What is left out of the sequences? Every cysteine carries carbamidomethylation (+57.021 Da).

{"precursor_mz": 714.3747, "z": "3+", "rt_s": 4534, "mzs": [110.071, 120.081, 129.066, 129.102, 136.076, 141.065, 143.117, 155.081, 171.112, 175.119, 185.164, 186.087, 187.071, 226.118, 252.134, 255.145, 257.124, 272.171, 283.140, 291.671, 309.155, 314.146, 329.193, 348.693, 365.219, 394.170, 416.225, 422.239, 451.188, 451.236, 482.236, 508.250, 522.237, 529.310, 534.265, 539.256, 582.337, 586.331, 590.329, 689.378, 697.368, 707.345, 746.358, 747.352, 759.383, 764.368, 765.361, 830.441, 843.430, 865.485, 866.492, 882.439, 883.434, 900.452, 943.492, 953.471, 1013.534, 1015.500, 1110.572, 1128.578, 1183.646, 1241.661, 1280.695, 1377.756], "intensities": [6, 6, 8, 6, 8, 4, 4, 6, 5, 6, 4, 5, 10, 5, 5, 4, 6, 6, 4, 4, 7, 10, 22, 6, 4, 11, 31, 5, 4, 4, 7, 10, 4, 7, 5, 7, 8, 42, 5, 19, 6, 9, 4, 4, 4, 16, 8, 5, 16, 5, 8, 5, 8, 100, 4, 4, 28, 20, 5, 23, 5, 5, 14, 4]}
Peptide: GAQGPAGPAGPPGLIGEQGISGPR
Certainty: 0.99
Runners-up: nothing close
PTMs: none; Molecular formula: C92H149N29O30; Share of listed intensity explained: 81%; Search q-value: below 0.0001; From protein: Collagen alpha-3(VI) chain (COL6A3, P12111); Protein positions: 2228-2251; Residues the ladder does not order: G1-A2, P5-A6, P8-A9, E17-Q18
Peak labels:
y1	175.12
y2	272.17
y3	329.19
y4	416.23
y5	529.31
y6	586.33
y8	843.43
y9	900.45
y10	1013.53
y12	1183.65
y13	1280.70
y14	1377.76
y14^2	689.38
y18^2	830.44
b2	129.07
b3	257.12
b4	314.15
b6	482.24
b7	539.26
b9	707.35
b10	764.37
b13	1015.50
b14	1128.58
b15	1241.66
y2-NH3	255.15
y7-NH3	697.37
y7-H2O^2	348.69
y9-H2O	882.44
y9-NH3	883.43
b5-NH3	394.17
b10-H2O	746.36
b14-H2O	1110.57
GL-CO internal	143.12
GP internal	155.08
GL internal	171.11
QG internal	186.09
GE internal	187.07
GPA internal	226.12
GPP internal	252.13
QGP internal	283.14
GPPG internal	309.16
PPGL internal	365.22

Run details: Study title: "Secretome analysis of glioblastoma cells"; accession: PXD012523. Derived from Homo sapiens. The study asks which proteins glioblastoma cells secrete under hypoxia in a PERK-dependent way. Conditioned serum-free media from LN308 cells were collected after 72 h under hypoxia or normoxia, with or without the PERK inhibitor GSK2606414, and analysed by label-free shotgun proteomics. Sample conditions: strain: LN308 glioblastoma cell line; material: conditioned medium (secretome); medium: serum-free DMEM; extract: ethanol-precipitated proteins, tryptic digest. Proteolysis was carried out with trypsin. Fragment spectra were generated by HCD and measured on Q Exactive.